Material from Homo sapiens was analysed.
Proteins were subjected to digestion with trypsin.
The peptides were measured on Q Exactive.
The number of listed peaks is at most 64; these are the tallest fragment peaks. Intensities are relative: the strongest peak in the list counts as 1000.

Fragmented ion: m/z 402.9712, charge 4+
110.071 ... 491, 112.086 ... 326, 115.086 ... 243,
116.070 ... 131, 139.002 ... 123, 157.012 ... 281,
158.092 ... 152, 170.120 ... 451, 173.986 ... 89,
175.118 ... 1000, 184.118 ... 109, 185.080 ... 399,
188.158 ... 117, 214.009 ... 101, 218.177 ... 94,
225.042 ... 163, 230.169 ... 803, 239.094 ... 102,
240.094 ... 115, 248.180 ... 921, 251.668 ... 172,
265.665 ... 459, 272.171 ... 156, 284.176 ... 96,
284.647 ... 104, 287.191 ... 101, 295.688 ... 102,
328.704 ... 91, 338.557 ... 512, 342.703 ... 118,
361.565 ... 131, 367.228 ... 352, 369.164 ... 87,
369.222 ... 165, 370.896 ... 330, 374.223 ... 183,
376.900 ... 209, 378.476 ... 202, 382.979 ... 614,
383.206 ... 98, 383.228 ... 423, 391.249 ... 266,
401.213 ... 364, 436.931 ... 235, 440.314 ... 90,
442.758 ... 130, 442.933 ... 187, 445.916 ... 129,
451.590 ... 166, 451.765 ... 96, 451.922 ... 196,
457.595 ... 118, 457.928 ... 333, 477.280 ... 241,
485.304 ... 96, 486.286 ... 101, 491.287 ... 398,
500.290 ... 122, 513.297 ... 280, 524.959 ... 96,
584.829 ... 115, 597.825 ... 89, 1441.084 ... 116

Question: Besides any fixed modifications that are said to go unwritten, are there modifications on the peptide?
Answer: Yes, the following: a TMT 6/10/11-plex tag on the N-terminus, a TMT 6/10/11-plex tag on K6 and phosphorylation on S7.

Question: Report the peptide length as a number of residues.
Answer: 10 residues long.

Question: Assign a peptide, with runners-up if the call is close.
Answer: [TMT6plex]-GSRPGK[TMT6plex]S[Phospho]PER
Reliability: 99%

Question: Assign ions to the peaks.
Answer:
y1	175.118
y3	401.213
b1	287.191
b2	374.223
b3 2+	265.665
b5 2+	342.703
y1-NH3	158.092
y3-H2O	383.206
y6-H3PO4 2+	442.758
y7-H3PO4 2+	491.287
b3-NH3	513.297
p-H3PO4 4+	378.476
Imm-R-NH3	112.086
cleaved tag	230.169

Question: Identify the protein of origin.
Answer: Nuclear receptor corepressor 1 (NCOR1, O75376), residues 2130 to 2139.

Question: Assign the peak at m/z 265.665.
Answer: m/z 265.665 represents b3 2+, namely the first 3 residues (GSR), charge 2+.